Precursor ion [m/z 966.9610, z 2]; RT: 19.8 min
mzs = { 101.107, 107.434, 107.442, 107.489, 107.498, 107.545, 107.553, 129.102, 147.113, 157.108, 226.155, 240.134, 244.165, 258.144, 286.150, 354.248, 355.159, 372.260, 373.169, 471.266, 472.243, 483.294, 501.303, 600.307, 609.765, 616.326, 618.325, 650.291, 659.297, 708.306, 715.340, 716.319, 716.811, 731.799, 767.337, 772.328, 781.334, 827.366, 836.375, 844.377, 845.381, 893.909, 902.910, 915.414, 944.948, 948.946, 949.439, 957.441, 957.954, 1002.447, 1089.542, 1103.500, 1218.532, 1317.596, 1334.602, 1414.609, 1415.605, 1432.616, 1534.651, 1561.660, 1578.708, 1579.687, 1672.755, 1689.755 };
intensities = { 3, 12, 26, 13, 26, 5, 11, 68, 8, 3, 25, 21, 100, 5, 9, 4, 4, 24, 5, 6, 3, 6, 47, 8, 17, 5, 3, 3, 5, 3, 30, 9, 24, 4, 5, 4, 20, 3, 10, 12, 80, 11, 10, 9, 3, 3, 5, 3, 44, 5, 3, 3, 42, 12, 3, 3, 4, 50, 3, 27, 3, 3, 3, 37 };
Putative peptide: REGKEDEASTDVDEKPK
Confidence: very strong
Chemical formula: C78H129N23O34; Calculated mass: 1931.9072 Da; Mass error: +0.1 ppm; Share of listed intensity explained: 84%; Protein's organism: Mus musculus; Order not shown by the fragments: R1-E2, G3-K4
Peak annotations: y2 (244.165); b15++ (845.381); y1-H2O (129.102); b13 (1432.616); y4 (501.303); prec-H2O++ (957.954); b11 (1218.532); b15 (1689.755); b6 (715.340); b14 (1561.660); y2-H2O (226.155); y3 (372.260); b13++ (716.811); int. KE-H2O (240.134); b14++ (781.334); b11++ (609.765); b12 (1317.596); b7 (844.377); b16++ (893.909); b15-H2O++ (836.375); b8 (915.414); b2 (286.150); y1 (147.113); b5 (600.307); b4 (471.266); y4-H2O (483.294); int. KE (258.144); y5 (616.326); b9 (1002.447); int. KED (373.169); b12++ (659.297); b14-H2O++ (772.328); int. KED-H2O (355.159); y3-H2O (354.248); b13-H2O M+1 (1415.605); b10 (1103.500); y10 (1089.542); int. VDEK (472.243); b13-NH3++ (708.306); immonium K (101.107); b12-H2O++ (650.291); b13-H2O (1414.609)

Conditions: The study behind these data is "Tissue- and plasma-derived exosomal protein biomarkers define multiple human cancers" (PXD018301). The study covers Homo sapiens and Mus musculus. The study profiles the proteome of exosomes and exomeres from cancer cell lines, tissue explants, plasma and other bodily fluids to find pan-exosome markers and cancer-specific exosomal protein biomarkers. Sample details: strain: 4T1 (breast cancer cell line); material: exosomes from cell culture supernatant; extract: sequential ultracentrifugation, tryptic digest. Peptides were generated by digestion with trypsin. Tandem mass spectra were obtained by HCD.